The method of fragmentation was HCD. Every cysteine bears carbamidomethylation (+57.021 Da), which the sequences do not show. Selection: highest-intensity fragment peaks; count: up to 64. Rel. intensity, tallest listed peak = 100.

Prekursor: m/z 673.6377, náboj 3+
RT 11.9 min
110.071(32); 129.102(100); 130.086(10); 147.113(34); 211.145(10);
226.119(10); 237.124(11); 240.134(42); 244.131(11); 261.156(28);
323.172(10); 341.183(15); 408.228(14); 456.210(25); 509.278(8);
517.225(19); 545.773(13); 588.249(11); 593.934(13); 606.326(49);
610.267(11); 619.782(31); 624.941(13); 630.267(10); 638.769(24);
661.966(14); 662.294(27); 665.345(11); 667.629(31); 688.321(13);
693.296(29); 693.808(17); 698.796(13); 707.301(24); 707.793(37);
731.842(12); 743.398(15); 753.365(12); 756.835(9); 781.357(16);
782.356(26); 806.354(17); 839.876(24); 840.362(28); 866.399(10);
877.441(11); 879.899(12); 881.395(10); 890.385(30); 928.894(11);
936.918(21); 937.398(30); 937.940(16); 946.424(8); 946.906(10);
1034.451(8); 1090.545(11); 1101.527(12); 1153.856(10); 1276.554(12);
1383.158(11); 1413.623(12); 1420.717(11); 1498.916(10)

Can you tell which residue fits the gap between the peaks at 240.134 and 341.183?
The gap equals 101.049 and corresponds to threonine (T), which has a residue mass of 101.048.

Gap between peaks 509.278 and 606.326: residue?
They sit 97.048 apart, and that matches proline (P) (residue mass 97.053).

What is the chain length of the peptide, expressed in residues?
It has 17 residues.

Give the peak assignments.
110.071 immonium H | 129.102 y1-H2O | 130.086 y1-NH3 | 147.113 y1 | 240.134 b2 | 244.131 y2-NH3 | 261.156 y2 | 323.172 b3-H2O | 341.183 b3 | 408.228 y3 | 456.210 b4 | 509.278 y4 | 517.225 b9²⁺ | 593.934 y15³⁺ | 606.326 y5 | 619.782 y10²⁺ | 630.267 b11-NH3²⁺ | 638.769 b11²⁺ | 667.629 prec-H2O³⁺ | 688.321 y11²⁺ | 698.796 b12-NH3²⁺ | 707.301 b12²⁺ | 731.842 y12²⁺ | 743.398 y6 | 781.357 b7 | 782.356 y13²⁺ | 806.354 b14²⁺ | 839.876 y14²⁺ | 879.899 b15²⁺ | 881.395 y15-H2O²⁺ | 890.385 y15²⁺ | 936.918 b16²⁺ | 1276.554 b11

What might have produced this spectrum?
[-17.0265]-QKTDTSHHDQDHPTFNK, probability 0.99